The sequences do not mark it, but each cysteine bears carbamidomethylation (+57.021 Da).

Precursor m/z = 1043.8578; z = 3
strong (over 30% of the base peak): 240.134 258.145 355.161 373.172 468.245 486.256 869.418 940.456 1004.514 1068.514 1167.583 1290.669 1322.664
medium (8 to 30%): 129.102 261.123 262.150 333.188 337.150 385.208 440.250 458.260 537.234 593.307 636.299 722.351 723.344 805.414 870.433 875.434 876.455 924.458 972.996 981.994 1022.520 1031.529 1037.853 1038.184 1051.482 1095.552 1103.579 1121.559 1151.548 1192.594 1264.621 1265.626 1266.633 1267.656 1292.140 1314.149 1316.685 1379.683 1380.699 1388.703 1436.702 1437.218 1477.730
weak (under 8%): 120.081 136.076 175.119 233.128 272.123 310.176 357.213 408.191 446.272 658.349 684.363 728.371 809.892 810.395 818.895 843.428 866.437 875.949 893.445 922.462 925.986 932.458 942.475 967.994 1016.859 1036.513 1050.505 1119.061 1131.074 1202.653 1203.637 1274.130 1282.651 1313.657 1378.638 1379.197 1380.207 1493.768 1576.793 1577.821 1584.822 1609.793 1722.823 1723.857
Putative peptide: EKDIPYFEVSAKNDINVVQAFEM[Oxidation]LASR
Certainty: very strong, 99%
Modifications: oxidation on M23 | Chemical formula: C139H217N35O45S | Monoisotopic mass: 3128.5489 Da | Intensity explained: 71% | Cleavages seen: 20 of 26 | Neutral mass: 3128.552 Da | Order not shown by the fragments: E1-K2, E8-V9, S10-D14
Assignments: 175.12 = y(1)+; 262.15 = y(2)+; 333.19 = y(3)+; 446.27 = y(4)+; 593.31 = y(5)+; 722.35 = y(6)+; 869.42 = y(7)+; 940.46 = y(8)+; 1068.51 = y(9)+; 1167.58 = y(10)+; 1380.70 = y(12)+; 1493.77 = y(13)+; 1119.06 = y(20)++; 1192.59 = y(21)++; 1274.13 = y(22)++; 1322.66 = y(23)++; 1379.20 = y(24)++; 1436.70 = y(25)++; 258.15 = b(2)+; 373.17 = b(3)+; 486.26 = b(4)+; 893.45 = b(7)+; 1121.56 = b(9)+; 818.90 = b(14)++; 875.43 = b(15)++; 932.46 = b(16)++; 981.99 = b(17)++; 1031.53 = b(18)++; 1095.55 = b(19)++; 1131.07 = b(20)++; 658.35 = y(6)-CH4SO+; 876.46 = y(8)-CH4SO+; 1004.51 = y(9)-CH4SO+; 1050.51 = y(9)-H2O+; 1051.48 = y(9)-NH3+; 1103.58 = y(10)-CH4SO+; 1202.65 = y(11)-CH4SO+; 1265.63 = y(22)-NH3++; 1313.66 = y(23)-H2O++; 1314.15 = y(23)-NH3++; 240.13 = b(2)-H2O+; 355.16 = b(3)-H2O+; 468.25 = b(4)-H2O+; 809.89 = b(14)-H2O++; 866.44 = b(15)-H2O++; 973.00 = b(17)-H2O++; 1022.52 = b(18)-H2O++; 458.26 = a(4)+; 1037.85 = parent-H2O+++; 1038.18 = parent-NH3+++; 233.13 = internal-PY-CO; 261.12 = internal-PY; 357.21 = internal-KDI; 408.19 = internal-PYF; 537.23 = internal-PYFE; 636.30 = internal-PYFEV; 120.08 = immonium F; 136.08 = immonium Y

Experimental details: Sample organism: Homo sapiens. enzyme=trypsin. Fragmentation mode: HCD.